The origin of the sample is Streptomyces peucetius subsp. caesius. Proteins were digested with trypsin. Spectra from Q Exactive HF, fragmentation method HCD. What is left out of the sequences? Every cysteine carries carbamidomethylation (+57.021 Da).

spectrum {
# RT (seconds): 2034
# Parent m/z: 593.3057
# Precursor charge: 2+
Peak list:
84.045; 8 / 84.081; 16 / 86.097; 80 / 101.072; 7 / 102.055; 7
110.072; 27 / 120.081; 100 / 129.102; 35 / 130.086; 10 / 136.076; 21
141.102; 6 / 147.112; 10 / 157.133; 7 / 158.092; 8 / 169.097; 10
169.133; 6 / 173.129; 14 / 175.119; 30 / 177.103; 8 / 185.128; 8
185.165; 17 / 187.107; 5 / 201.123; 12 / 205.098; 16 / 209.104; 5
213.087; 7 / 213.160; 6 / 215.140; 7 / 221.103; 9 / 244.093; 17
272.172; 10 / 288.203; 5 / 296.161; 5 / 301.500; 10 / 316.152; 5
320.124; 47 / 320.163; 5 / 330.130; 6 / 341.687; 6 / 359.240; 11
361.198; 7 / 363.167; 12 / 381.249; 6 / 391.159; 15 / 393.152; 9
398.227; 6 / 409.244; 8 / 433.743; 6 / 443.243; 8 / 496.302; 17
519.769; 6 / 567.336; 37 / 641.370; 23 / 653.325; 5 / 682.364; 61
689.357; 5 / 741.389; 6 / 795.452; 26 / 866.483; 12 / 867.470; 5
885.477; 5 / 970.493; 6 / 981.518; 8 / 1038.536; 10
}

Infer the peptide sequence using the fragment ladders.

Neutral precursor mass: 1184.597 Da, from m/z 593.3057 at charge 2+.

y series, C-terminal residue first, counted from water plus a proton (19.018):
y1 175.119: +156.101 = R
y2 288.203: +113.084 = L/I
y3 359.240: +71.037 = A
y4 496.302: +137.062 = H
y5 567.336: +71.034 = A
y6 682.364: +115.028 = D
y7 795.452: +113.088 = L/I
y8 866.483: +71.031 = A
y9 981.518: +115.035 = D
y10 1038.536: +57.018 = G
Last y -> MH+ (whole peptide): 147.07 = F

b ladder as read from the N-terminus, with a proton (1.007) as the base:
b2 205.098: +204.091 = a gap consistent with F + G
b3 320.124: +115.026 = D
b4 391.159: +71.035 = A

It matches FGDAIDAHALR, which is 1184.594 Da by calculation. These steps cannot tell L from I.

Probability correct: 99%
Identified fragments: 175.119 [y1], 288.203 [y2], 359.240 [y3], 496.302 [y4], 567.336 [y5], 682.364 [y6], 341.687 [y6(2+)], 795.452 [y7], 398.227 [y7(2+)], 866.483 [y8], 433.743 [y8(2+)], 981.518 [y9], 1038.536 [y10], 519.769 [y10(2+)], 205.098 [b2], 320.124 [b3], 391.159 [b4], 158.092 [y1-NH3], 177.103 [a2], 363.167 [a4], 157.133 [internal AI-CO], 185.128 [internal AI], 209.104 [internal AH], 244.093 [internal GDA], 86.097 [imm. L/I], 110.072 [imm. H], 120.081 [imm. F]